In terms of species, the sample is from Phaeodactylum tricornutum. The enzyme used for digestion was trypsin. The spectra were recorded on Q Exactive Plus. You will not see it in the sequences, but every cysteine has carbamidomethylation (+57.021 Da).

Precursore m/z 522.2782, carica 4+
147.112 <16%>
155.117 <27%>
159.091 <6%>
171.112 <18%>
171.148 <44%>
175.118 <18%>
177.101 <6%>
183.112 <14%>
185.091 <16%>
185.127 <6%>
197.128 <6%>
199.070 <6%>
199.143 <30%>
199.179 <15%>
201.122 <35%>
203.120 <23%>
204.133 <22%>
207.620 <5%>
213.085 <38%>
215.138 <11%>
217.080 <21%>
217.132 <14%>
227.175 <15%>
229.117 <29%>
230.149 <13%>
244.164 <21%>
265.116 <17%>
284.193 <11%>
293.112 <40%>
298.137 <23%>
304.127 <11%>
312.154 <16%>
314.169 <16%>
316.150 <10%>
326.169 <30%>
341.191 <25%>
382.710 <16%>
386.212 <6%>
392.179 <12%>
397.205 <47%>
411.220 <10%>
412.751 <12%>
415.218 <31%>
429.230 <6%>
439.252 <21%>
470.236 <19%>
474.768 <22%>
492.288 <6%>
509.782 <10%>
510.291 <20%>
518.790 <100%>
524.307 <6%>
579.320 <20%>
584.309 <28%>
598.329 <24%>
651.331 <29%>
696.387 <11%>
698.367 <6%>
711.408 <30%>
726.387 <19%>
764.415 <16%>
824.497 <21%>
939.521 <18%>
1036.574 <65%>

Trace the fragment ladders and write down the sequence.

Precursor m/z = 522.2782, charge = 4+, neutral mass = 2085.084 Da.

Stepping through the y ions from the C-terminus, beginning from water plus a proton (19.018):
y1 147.112: +128.094 = K
y2 204.133: +57.021 = G
y3 341.191: +137.058 = H
y4 470.236: +129.045 = E
y5 598.329: +128.093 = K
y6 711.408: +113.079 = L/I
y7 824.497: +113.089 = L/I
y8 939.521: +115.024 = D
y9 1036.574: +97.053 = P
Subtract the last y ion from the whole peptide (MH+): 1049.52 = unidentified residues

b series, N-terminal residue first, counted from a proton (1.007):
b2 199.143: +198.136 = tentatively V + V
b3 314.169: +115.026 = D
b4 415.218: +101.049 = T

Joining the ladders at b 415.218 and y 1036.574: 635.31 = unidentified residues

These steps get as far as [198.136 Da]DT[635.31 Da]PDLLKEHGK, leaving the gaps open. Read L as L or I.

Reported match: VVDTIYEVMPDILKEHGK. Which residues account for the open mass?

198.136 = VV (calculated 198.137)
635.31 = IYEVM (calculated 635.299)
Whole peptide: calculated 2085.082 Da, measured 2085.084.

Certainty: 0.99
Marked peaks: 147.112: y1+, 171.148: a2+, 185.091: internal PD-CO, 197.128: internal TI-H2O, 199.070: internal DT-H2O, 199.143: b2+, 199.179: internal IL-CO, 201.122: internal EV-CO, 204.133: y2+, 213.085: internal PD, 215.138: internal TI, 217.080: internal DT, 227.175: internal IL, 229.117: internal EV, 265.116: internal YE-CO, 293.112: internal YE, 298.137: internal VDT-H2O, 314.169: b3+, 316.150: internal VDT, 326.169: internal PDI, 341.191: y3+, 392.179: internal YEV, 397.205: b4-H2O+, 412.751: y7++, 415.218: b4+, 429.230: internal VDTI, 439.252: internal PDIL, 470.236: y4+, 509.782: y9-H2O++, 510.291: b5-H2O+, 518.790: y9++, 584.309: y10++, 598.329: y5+, 696.387: internal PDILKE, 698.367: y12++, 711.408: y6+, 824.497: y7+, 939.521: y8+, 1036.574: y9+